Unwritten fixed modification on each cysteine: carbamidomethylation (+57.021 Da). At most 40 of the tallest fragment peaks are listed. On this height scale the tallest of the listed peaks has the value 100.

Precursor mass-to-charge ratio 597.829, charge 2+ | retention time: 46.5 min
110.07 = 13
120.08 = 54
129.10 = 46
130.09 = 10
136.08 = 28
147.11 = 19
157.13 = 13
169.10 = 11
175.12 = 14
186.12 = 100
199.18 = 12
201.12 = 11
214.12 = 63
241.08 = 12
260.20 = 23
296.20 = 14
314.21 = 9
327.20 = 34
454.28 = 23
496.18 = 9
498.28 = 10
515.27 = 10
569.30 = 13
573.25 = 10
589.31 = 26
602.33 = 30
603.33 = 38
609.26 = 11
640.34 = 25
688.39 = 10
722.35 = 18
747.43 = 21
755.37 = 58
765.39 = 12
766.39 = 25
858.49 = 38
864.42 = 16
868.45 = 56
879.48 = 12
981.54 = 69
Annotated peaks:
mz,ion
147.11,y1
260.20,y2
454.28,y4
569.30,y5
640.34,y6
755.37,y7
868.45,y8
981.54,y9
214.12,b2
327.20,b3
129.10,y1-H2O
130.09,y1-NH3
186.12,a2
589.31,parent-NH3++
110.07,imm(H)
Leading candidate: NVLLDADGHIK
ID confidence: 0.99
PTMs: none
Formula: C52H87N15O17
Theoretical neutral mass: 1193.6404 Da
Matched intensity: 56%
From protein: Protein kinase C zeta type (PRKCZ, Q05513)
Residues: 381-391
Measured neutral mass: 1193.643 Da
Stretches of unproven order: N1-V2, G8-H9

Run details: Material from Homo sapiens was analysed. Fragmentation mode: HCD.